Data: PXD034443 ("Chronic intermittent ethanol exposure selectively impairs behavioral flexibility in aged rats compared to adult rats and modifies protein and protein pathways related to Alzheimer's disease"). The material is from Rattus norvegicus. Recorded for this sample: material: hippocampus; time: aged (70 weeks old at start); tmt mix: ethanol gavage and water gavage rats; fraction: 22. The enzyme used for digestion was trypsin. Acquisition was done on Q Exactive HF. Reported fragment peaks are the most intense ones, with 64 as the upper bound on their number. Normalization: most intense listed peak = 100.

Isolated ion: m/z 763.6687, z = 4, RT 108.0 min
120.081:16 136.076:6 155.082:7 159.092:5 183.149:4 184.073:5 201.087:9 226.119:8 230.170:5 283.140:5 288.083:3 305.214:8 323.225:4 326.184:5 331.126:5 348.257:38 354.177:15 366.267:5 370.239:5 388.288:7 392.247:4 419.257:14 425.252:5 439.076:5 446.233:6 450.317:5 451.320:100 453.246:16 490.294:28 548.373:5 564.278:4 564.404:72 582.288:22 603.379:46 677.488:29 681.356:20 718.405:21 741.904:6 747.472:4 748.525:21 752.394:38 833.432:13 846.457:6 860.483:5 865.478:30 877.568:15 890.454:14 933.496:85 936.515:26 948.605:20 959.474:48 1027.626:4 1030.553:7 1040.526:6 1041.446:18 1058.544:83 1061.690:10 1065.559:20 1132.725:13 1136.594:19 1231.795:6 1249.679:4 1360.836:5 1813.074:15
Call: [TMTpro]-NAIDDGC[Trioxidation]VVPGAGAVEVALAEALIK[TMTpro] [highly likely, 90%]
PTMs: a TMTpro tag on the N-terminus, trioxidation on C7 and a TMTpro tag on K25
Chemical formula: C120[13C]14H225N29[15N]4O44S
Mass error: +0.1 ppm
Source protein: T-complex protein 1 subunit zeta (Cct6a, F7ELS2)
Observed mass: 3050.646 Da
Fragment annotation: 155.082 PG internal; 201.087 AE internal; 226.119 PGA internal; 283.140 PGAG internal; 288.083 DDG internal; 305.214 cleaved tag; 354.177 PGAGA internal; 419.257 b(1)+; 439.076 DDGC[Trioxidation] internal; 451.320 y(1)+; 453.246 PGAGAV internal; 490.294 b(2)+; 564.404 y(2)+; 603.379 b(3)+; 677.488 y(3)+; 718.405 b(4)+; 748.525 y(4)+; 833.432 b(5)+; 877.568 y(5)+; 890.454 b(6)+; 948.605 y(6)+; 1041.446 b(7)+; 1061.690 y(7)+; 1132.725 y(8)+; 1231.795 y(9)+; 1360.836 y(10)+; 1813.074 y(16)+